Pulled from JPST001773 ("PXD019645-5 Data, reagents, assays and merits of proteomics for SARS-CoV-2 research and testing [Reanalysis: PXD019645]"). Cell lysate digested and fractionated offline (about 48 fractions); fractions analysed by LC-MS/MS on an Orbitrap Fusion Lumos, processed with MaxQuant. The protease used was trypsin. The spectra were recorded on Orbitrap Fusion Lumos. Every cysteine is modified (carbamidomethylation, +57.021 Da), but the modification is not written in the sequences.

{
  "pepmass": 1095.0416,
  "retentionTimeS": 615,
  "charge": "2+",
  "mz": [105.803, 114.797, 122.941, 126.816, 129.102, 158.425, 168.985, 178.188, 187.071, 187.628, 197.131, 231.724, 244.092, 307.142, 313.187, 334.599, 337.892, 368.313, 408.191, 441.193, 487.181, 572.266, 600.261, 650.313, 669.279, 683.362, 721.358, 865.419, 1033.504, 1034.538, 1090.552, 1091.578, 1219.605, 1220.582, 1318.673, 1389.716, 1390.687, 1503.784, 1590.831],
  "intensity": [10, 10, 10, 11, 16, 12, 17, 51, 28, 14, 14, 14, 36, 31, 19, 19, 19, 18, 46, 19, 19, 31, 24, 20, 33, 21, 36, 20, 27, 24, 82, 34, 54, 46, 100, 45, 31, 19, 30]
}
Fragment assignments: y12 (1318.673) | y10 (1090.552) | y11 (1219.605) | y3 (408.191) | y13 (1389.716) | b3 (244.092) | y6 (721.358) | b8-H2O (669.279) | a7 (572.266) | y2 (307.142) | b2 (187.071) | b7 (600.261) | y5 (650.313) | b6 (487.181) | PSK internal (313.187) | y1-H2O (129.102)
Proposed sequence: DAGEGGLSLAVEGPSKAEITCK
Confidence: confident, 99%
Lower-ranked matches: n/a
Chemical formula: C91H153N25O35S | Monoisotopic mass: 2188.0682 Da | Share of listed intensity explained: 56% | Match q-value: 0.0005 | Measured neutral mass: 2188.069 Da